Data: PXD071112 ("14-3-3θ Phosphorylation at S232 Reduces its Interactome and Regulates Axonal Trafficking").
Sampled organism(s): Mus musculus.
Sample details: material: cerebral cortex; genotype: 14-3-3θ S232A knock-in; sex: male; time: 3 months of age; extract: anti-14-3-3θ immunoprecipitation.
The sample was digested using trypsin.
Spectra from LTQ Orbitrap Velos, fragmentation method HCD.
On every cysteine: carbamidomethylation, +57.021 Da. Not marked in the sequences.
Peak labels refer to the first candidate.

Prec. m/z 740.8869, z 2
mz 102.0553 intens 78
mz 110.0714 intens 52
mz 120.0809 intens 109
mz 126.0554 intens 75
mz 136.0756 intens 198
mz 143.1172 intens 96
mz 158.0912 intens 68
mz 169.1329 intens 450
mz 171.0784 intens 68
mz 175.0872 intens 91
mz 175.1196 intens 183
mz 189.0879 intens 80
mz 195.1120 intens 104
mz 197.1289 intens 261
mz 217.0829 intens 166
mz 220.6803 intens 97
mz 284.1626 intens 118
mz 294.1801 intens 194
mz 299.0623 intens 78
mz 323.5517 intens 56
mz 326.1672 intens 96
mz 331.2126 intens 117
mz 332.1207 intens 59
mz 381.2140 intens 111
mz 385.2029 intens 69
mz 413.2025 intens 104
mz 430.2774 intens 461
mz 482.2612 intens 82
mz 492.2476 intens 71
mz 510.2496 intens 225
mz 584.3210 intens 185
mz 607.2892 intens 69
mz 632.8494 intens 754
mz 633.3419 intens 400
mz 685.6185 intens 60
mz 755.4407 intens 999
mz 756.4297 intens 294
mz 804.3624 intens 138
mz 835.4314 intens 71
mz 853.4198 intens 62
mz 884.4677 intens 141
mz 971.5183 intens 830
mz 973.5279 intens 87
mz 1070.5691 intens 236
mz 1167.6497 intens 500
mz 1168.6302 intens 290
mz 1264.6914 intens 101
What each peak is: 175.1196 y1+, 331.2126 y3+, 430.2774 y4+, 755.4407 y7+, 884.4677 y8+, 971.5183 y9+, 1070.5691 y10+, 1167.6497 y11+, 584.3210 y11++, 1264.6914 y12+, 632.8494 y12++, 217.0829 b2+, 510.2496 b5+, 158.0912 y1-NH3+, 492.2476 b5-H2O+, 189.0879 a2+, 482.2612 a5+, 169.1329 int PV-CO, 195.1120 int PP, 197.1289 int PV, 284.1626 int PVS, 294.1801 int PPV, 381.2140 int PPVS, 413.2025 int PVSE, 102.0553 E immonium
Best candidate: SEPPVSEPLDVVGR
Chance of being right: 99%
Elemental formula: C64H105N17O23; Theoretical neutral mass: 1479.7569 Da; Precursor mass error: +1.6 ppm; Matched intensity: 72%; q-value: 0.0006; Source protein: Phosphofurin acidic cluster sorting protein 1 (Pacs1, Q8K212); Protein's organism: Mus musculus; Neutral mass: 1479.759 Da; Residues whose order the peaks leave open: S1-E2, P8-D10, V12-G13